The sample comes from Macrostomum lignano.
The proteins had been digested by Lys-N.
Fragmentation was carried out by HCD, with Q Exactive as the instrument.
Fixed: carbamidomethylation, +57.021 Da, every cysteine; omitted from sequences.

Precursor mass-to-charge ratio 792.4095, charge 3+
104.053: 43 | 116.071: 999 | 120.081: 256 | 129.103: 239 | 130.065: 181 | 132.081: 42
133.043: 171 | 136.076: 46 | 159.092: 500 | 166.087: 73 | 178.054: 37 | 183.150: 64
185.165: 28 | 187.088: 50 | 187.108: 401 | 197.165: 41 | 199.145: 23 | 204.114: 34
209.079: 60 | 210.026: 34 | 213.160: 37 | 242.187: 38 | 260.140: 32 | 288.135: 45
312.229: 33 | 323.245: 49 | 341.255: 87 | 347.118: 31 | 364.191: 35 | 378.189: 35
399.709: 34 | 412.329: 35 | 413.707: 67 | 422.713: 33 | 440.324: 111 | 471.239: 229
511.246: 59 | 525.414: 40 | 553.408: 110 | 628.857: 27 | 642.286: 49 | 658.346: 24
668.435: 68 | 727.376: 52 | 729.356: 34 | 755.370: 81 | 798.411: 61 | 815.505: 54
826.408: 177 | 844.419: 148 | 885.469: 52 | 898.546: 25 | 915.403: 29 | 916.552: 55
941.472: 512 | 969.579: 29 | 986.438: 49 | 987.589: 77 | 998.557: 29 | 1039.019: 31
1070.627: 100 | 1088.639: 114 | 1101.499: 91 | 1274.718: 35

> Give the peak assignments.
116.071 y1; 941.472 y8; 159.092 imm. W; 187.108 y2; 120.081 imm. F; 471.239 y8++; 133.043 imm. C(cam); 844.419 y7; 1088.639 b10; 440.324 b4; 553.408 b5; 1070.627 b10-H2O; 1101.499 y9; 341.255 b3; 755.370 internal PPCRMI; 987.589 b9; 668.435 b6; 511.246 internal PPCR; 916.552 b8; 815.505 b7; 642.286 internal PPCRM; 323.245 b3-H2O; 288.135 internal TW; 104.053 imm. M; 525.414 a5; 242.187 b2; 213.160 internal LV; 412.329 a4; 1274.718 b11; 729.356 internal PCRMIA; 422.713 y7++; 312.229 internal LVV; 260.140 internal TW-CO; 347.118 internal WC; 969.579 b9-H2O; 185.165 internal LV-CO; 628.857 b11-H2O++; 898.546 b8-H2O; 199.145 internal VV

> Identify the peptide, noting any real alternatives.
KLVVIDFTATWCPPCRMIAP
Assignment confidence: 0.99
Competing matches: none

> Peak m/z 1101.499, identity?
m/z 1101.499 = y9; the last 9 residues (CPPCRMIAP), charge 1+.

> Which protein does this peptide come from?
Thioredoxin (BOX15_Mlig015572g1, A0A267H3K2), residues 21 to 40; number of other genes with the same peptide: 1.

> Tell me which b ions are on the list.
b2, b3, b4, b5, b6, b7, b8, b9, b10 and b11.

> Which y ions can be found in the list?
y1, y2, y7, y8 and y9.